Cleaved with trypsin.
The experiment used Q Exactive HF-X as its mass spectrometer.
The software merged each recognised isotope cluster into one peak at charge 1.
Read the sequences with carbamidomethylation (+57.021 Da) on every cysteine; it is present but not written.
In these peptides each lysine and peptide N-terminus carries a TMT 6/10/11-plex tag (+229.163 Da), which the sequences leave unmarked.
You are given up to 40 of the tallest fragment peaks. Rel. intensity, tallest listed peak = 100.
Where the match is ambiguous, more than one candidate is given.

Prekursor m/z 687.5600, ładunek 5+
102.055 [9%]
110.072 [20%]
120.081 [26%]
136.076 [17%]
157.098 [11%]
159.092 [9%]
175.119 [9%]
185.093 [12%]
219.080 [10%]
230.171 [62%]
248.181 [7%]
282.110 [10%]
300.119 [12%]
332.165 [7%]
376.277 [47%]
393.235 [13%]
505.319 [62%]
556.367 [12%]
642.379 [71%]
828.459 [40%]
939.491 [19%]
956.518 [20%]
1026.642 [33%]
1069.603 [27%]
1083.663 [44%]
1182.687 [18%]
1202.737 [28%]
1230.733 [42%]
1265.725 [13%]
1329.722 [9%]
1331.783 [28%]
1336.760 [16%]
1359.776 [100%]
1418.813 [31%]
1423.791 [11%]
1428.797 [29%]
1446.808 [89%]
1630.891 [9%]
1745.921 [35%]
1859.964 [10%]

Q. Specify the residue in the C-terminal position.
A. K (lysine).

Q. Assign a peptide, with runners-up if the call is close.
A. YIYKGFESPSDNSSAM(+15.99)LLQWHEK
Confidence: 99%

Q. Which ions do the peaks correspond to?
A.
* 1359.776 = b7
* 1446.808 = b8
* 642.379 = y3
* 505.319 = y2
* 230.171 = intact tag
* 376.277 = y1
* 1083.663 = b5
* 1230.733 = b6
* 828.459 = y4
* 1745.921 = b11
* 1026.642 = b4
* 1418.813 = a8
* 1428.797 = b8-H2O
* 1202.737 = a6
* 1331.783 = a7
* 1069.603 = y6
* 120.081 = imm F
* 956.518 = y5
* 110.072 = imm H
* 939.491 = y5-NH3
* 1182.687 = y7
* 136.076 = imm Y
* 1336.760 = y9-CH4SO
* 1265.725 = y8-CH4SO
* 393.235 = b1
* 300.119 = int. PSD
* 185.093 = int. SP
* 157.098 = int. SP-CO
* 1423.791 = y10-CH4SO
* 282.110 = int. PSD-H2O
* 219.080 = int. AM(+15.99)
* 1859.964 = b12
* 1630.891 = b10
* 159.092 = imm W
* 1329.722 = y8
* 102.055 = imm E
* 332.165 = int. AM(+15.99)L

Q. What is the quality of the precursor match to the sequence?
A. The expected m/z is 687.5599, making the error +0.1 ppm.

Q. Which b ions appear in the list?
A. b1, b4, b5, b6, b7, b8, b10, b11 and b12.

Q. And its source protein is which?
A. Actin-related protein 2/3 complex subunit 5 (ARPC5, O15511), residues 109 to 131.